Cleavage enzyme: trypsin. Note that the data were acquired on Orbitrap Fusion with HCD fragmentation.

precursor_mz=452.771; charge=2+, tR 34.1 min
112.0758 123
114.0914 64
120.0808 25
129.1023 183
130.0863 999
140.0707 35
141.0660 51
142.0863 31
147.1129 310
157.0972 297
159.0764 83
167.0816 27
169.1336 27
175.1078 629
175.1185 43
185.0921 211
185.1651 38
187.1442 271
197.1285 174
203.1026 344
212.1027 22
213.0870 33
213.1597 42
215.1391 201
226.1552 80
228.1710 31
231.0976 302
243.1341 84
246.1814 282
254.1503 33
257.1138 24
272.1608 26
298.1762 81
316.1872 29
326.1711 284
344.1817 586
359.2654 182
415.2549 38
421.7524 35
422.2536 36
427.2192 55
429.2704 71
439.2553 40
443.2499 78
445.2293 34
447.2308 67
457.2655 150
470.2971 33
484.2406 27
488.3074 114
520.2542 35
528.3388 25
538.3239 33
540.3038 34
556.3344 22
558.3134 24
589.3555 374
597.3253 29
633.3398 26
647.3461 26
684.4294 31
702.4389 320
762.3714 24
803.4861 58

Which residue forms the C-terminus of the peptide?
It is lysine (K).

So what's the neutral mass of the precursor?
Neutral mass = 2 × (m/z − 1.00728) = 903.527 Da.

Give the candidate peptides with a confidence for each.
TTLTELVK, confident

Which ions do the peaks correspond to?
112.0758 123 ?
114.0914 64 ?
120.0808 25 ?
129.1023 183 y1-H2O
130.0863 999 y1-NH3
140.0707 35 ?
141.0660 51 ?
142.0863 31 ?
147.1129 310 y1
157.0972 297 ?
159.0764 83 ?
167.0816 27 ?
169.1336 27 ?
175.1078 629 a2
175.1185 43 ?
185.0921 211 b2-H2O
185.1651 38 int(LV-CO)
187.1442 271 int(TL-CO)
197.1285 174 int(TL-H2O)
203.1026 344 b2
212.1027 22 ?
213.0870 33 int(TE-H2O)
213.1597 42 int(LV)
215.1391 201 int(TL)
226.1552 80 ?
228.1710 31 y2-H2O
231.0976 302 int(TE)
243.1341 84 int(EL)
246.1814 282 y2
254.1503 33 ?
257.1138 24 ?
272.1608 26 ?
298.1762 81 b3-H2O
316.1872 29 b3
326.1711 284 int(LTE-H2O)
344.1817 586 int(LTE)
359.2654 182 y3
415.2549 38 ?
421.7524 35 ?
422.2536 36 ?
427.2192 55 ?
429.2704 71 ?
439.2553 40 ?
443.2499 78 int(TELV)
445.2293 34 int(TLTE)
447.2308 67 ?
457.2655 150 int(LTEL)
470.2971 33 y4-H2O
484.2406 27 ?
488.3074 114 y4
520.2542 35 ?
528.3388 25 ?
538.3239 33 ?
540.3038 34 ?
556.3344 22 ?
558.3134 24 ?
589.3555 374 y5
597.3253 29 ?
633.3398 26 ?
647.3461 26 ?
684.4294 31 y6-H2O
702.4389 320 y6
762.3714 24 ?
803.4861 58 y7

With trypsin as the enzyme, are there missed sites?
There are none.